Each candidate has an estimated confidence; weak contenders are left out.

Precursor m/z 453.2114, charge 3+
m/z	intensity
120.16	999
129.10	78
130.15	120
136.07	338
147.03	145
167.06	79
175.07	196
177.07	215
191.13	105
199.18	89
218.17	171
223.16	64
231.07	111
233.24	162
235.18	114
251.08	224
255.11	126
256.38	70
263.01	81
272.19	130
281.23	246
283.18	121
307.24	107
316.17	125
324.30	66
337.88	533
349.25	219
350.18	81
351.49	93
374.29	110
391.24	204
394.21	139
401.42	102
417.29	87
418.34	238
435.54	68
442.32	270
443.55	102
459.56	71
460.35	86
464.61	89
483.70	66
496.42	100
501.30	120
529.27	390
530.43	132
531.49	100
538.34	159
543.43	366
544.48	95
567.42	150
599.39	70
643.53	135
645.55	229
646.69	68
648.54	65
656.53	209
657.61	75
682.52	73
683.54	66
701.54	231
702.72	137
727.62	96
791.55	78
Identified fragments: 147.03 = y(1), 218.17 = y(2), 349.25 = y(3), 567.42 = y(5), 543.43 = y(9)^2+, 272.19 = b(2), 529.27 = b(4), 791.55 = b(6), 129.10 = y(1)-H2O, 130.15 = y(1)-NH3, 255.11 = b(2)-NH3, 501.30 = a(4), 496.42 = y(4) or b(8)-H2O^2+, 120.16 = immonium F, 530.43 = b(4) M+1
Best hit: DREQFDAFMAK
Certainty: 99%
Alternatives: none close
Formula: C59H88N16O19S; Backbone bonds with an ion: 6 of 10; Precursor neutral mass: 1356.612 Da; Stretches of unproven order: D1-R2, E3-Q4, F5-D6, A7-F8

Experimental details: Sample source (organism): Methylorubrum extorquens PA1. Experimental condition: strain: PA1; material: bacterial cells. Proteins were digested with trypsin. The peptide ions were fragmented by HCD; the mass spectrometer was Orbitrap Fusion. Fragment tolerance: 0.5 m/z.